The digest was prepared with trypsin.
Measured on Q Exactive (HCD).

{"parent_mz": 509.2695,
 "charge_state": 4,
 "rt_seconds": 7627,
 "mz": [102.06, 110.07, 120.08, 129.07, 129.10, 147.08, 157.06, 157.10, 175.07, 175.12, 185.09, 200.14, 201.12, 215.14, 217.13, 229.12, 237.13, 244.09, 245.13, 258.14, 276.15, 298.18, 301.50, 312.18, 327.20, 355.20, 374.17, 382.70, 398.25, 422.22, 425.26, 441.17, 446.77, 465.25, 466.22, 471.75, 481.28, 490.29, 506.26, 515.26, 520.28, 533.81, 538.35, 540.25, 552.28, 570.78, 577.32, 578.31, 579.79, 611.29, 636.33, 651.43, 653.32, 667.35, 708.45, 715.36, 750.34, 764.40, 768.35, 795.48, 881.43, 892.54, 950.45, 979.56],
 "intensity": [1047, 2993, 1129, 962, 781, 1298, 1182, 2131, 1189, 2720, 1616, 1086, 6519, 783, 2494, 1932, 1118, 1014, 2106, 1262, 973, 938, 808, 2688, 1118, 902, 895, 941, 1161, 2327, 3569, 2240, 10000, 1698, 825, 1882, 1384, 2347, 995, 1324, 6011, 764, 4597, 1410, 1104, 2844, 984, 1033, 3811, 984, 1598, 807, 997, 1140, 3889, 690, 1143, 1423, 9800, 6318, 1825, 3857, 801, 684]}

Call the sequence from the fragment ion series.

The precursor sits at m/z 509.2695 with charge 4+, so the neutral mass is 2033.049 Da.

Beginning at water plus a proton (19.018), read the y ions from the C-terminus:
y1 175.12: +156.10 = R
y2 312.18: +137.06 = H
y3 425.26: +113.08 = L/I
y4 538.35: +113.09 = L/I
y5 651.43: +113.08 = L/I
y6 708.45: +57.02 = G
y7 795.48: +87.03 = S
y8 892.54: +97.06 = P
y9 979.56: +87.02 = S
Between the last y ion and the whole peptide (MH+): 1054.50 = residues not identified by this step

From the N-terminus, the b series, with one proton (1.007) as its origin:
b2 229.12: +228.11 = possibly D + L/I, or E + V, or M + P (order not shown)
b4 465.25: +236.13 = possibly H + V (order not shown)
b5 552.28: +87.03 = S
b6 653.32: +101.04 = T
b7 768.35: +115.03 = D
b8 881.43: +113.08 = L/I

The complement of y 979.56 lies 174.07 from b 881.43: tentatively S + S

Result: <228.11><236.13>STDL<174.07>SPSGLLLHR, incomplete where a mass is shown. I and L are not distinguished.

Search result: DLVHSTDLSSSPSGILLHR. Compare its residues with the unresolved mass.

DL weighs 228.111, for the gap of 228.11.
VH weighs 236.127, for the gap of 236.13.
SS weighs 174.064, for the gap of 174.07.
Its calculated mass is 2033.054 Da, and the precursor gives 2033.049.

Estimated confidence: 99%
Annotation:
110.07: Imm-H
147.08: internal SS-CO
157.06: internal SS-H2O
157.10: internal SP-CO
175.07: internal SS
175.12: y1
185.09: internal SP
201.12: a2
229.12: b2
237.13: internal VH
258.14: internal SGI
298.18: y8^3
312.18: y2
355.20: internal PSGI
398.25: y7^2
425.26: y3
441.17: internal HSTD
446.77: y8^2
465.25: b4
481.28: y9-H2O^2
490.29: y9^2
533.81: y10^2
538.35: y4
552.28: b5
577.32: y11^2
611.29: b12-H2O^2
651.43: y5
653.32: b6
708.45: y6
750.34: b7-H2O
768.35: b7
795.48: y7
881.43: b8
892.54: y8
950.45: b9-H2O
979.56: y9